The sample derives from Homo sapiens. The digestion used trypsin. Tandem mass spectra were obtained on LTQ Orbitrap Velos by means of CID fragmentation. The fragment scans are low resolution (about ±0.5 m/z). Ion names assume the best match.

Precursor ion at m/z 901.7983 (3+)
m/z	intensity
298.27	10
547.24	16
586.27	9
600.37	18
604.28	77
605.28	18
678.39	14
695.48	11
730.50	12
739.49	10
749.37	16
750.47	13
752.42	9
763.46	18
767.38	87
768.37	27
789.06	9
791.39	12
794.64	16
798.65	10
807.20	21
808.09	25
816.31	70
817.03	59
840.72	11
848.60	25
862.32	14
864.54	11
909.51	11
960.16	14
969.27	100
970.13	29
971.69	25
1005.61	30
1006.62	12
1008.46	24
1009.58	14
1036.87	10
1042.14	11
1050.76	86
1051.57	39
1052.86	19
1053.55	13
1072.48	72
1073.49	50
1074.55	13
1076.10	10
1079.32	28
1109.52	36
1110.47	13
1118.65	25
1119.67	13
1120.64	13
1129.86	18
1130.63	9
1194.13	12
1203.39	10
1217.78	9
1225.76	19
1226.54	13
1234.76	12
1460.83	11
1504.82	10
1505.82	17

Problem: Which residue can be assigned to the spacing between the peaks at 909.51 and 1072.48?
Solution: The step is 162.97; tyrosine (Y) has residue mass 163.06 and matches it.

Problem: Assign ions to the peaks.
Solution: y4 547.24, y5 604.28, y6 767.38, y8 1008.46, y9 1109.52, y13++ 739.49, y15++ 816.31, b6 695.48, b8 909.51, b9 1072.48, b16++ 848.60, b18++ 969.27, b19++ 1050.76, b20++ 1079.32, b21++ 1129.86, b22++ 1203.39, y5-H2O 586.27, y6-H2O 749.37, y13-H2O++ 730.50, b15-H2O++ 789.06, b18-H2O++ 960.16, b22-H2O++ 1194.13, y5 iso1 605.28, y6 iso1 768.37, y8 iso1 1009.58, b9 iso1 1073.49, y9 iso1 1110.47

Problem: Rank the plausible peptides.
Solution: HVPVVYVDYPGPASLTQIYGTFNR(+10.01), near certain

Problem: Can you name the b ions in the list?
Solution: b6, b8, b9, b16, b18, b19, b20, b21 and b22.